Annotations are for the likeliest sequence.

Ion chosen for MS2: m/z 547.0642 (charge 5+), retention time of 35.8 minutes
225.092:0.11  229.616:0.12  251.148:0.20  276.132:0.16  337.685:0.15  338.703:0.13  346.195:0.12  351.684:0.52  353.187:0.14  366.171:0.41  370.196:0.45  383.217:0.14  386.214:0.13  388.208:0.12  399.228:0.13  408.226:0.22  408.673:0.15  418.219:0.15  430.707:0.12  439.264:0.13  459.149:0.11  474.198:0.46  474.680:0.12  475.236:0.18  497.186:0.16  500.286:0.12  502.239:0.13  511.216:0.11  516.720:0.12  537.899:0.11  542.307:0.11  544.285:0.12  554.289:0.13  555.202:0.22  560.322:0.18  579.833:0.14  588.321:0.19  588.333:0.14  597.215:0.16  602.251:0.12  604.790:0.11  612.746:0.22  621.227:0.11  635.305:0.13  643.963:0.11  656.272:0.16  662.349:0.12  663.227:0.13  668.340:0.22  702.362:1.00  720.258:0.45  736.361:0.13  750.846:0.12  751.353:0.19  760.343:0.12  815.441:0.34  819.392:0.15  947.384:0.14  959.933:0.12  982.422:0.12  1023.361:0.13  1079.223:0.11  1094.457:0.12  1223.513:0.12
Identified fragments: [(554.289, "y4"), (668.340, "y5 +N"), (750.846, "y13^2+"), (251.148, "b2 +HL"), (388.208, "b3 +H"), (475.236, "b4 +S"), (588.321, "b5 +L"), (702.362, "b6 +N"), (351.684, "b6^2+"), (815.441, "b7 +L"), (408.226, "b7^2+"), (370.196, "b3-H2O"), (560.322, "a5"), (751.353, "y13^2+ M+1")]
ID: HLHSLNLLSSEGGSHEHDINFLM[+15.9949]K
Match confidence: very likely
Molecular formula: C118H183N35O38S | Calculated monoisotopic mass: 2730.3184 Da | Explained intensity: 35% | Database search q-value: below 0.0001 | Observed mass: 2730.285 Da | Residues the ladder does not order: H1-L2, L8-E11, G12-I19, F21-K24

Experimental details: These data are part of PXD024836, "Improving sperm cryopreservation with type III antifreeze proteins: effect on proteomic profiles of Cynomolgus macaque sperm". For digestion, trypsin was used. The experiment used timsTOF Pro as its mass spectrometer.